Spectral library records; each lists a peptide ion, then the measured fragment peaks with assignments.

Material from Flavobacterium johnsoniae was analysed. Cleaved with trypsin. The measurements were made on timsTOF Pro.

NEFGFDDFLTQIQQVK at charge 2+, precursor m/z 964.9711
244.0858 20
248.1617 9
259.1060 9
325.1462 6
327.1423 8
342.1729 10
356.2307 10 y3-H2O
357.1100 8
363.1349 10
391.1619 18 b3
430.1770 7 b4-H2O
442.2449 9
448.1809 9 b4
467.2237 8
480.1959 6
484.2922 9
487.2798 7
493.2184 14
502.2896 29
502.3070 9 y4
555.2292 7
583.2871 7
611.3589 6
615.3823 22 y5
615.3984 9
637.2932 10
670.2728 6
677.2150 9
711.2712 10
715.3266 9
716.8775 6
725.2925 10
727.4221 7
744.4462 21
808.2762 6 b7-NH3
834.9323 7 y14-NH3(2+)
842.1222 8
842.3774 13
843.4352 13 y14(2+)
844.4853 38 y7
882.3305 6
910.3613 11
940.5460 7 y8-NH3
947.9644 15
956.3513 7
956.9684 8
957.5720 18 y8
958.5580 36
1027.4822 8
1067.4601 8 b9-H2O
1068.4381 8 b9-NH3
1069.4440 8 b9-NH3 M+1
1072.5051 9
1104.6372 9 y9
1105.6426 9 y9 M+1
1107.5896 8
1314.5629 7 b11
1315.5725 14
1335.7004 9
1483.7693 8
1686.7155 7
1686.8621 75
1927.9360 100
1930.9510 68
Chance of being right: 99%